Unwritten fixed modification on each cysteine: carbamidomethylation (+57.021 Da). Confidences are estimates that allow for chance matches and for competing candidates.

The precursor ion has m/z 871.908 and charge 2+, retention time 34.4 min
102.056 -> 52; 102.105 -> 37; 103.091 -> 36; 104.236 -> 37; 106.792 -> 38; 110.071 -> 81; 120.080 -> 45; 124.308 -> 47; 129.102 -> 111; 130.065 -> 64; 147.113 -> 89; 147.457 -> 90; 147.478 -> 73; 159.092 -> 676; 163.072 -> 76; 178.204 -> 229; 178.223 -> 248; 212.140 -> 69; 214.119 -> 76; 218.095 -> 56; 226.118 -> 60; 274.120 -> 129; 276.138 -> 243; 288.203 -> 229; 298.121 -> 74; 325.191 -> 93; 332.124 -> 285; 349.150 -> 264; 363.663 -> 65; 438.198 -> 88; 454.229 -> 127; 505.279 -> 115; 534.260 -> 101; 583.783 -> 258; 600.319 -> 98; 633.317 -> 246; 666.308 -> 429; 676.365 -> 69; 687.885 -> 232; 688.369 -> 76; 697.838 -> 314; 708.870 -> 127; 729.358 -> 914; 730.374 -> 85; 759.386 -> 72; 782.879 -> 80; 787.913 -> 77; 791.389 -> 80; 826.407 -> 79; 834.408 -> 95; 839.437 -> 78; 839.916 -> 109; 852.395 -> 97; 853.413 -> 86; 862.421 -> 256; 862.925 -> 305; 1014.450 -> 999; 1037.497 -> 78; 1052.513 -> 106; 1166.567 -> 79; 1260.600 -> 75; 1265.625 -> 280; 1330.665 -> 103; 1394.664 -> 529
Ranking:
- M[+15.9949]KPNIEPPENVEWSG: near certain, 99%
Chemical formula: C76H115N19O26S | Calculated mass: 1741.7981 Da | Intensity explained: 62% | Bonds covered: 10 of 14 | Precursor neutral mass: 1741.801 Da
Peak annotations:
1014.450	y9
729.358	b6
159.092	imm. W
1394.664	b12
666.308	int(PPENVE)
697.838	b12++
1265.625	b11
349.150	y3
583.783	b10++
633.317	b11++
276.138	b2
274.120	int(WS)
454.229	int(PNIE)
839.916	p-CH4SO++
1052.513	b9
1330.665	b12-CH4SO
600.319	b5
834.408	b14++
325.191	int(PNI)
438.198	int(PPEN)
730.374	b6 isotope
1166.567	b10
826.407	b7
214.119	int(NV)
163.072	y2
212.140	b2-CH4SO
102.056	imm. E

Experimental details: Recorded for this sample: run type: standard; material: synthetic tryptic peptide pool. Fragmentation: HCD; instrument: Orbitrap Fusion ETD. Source: synthetic peptides.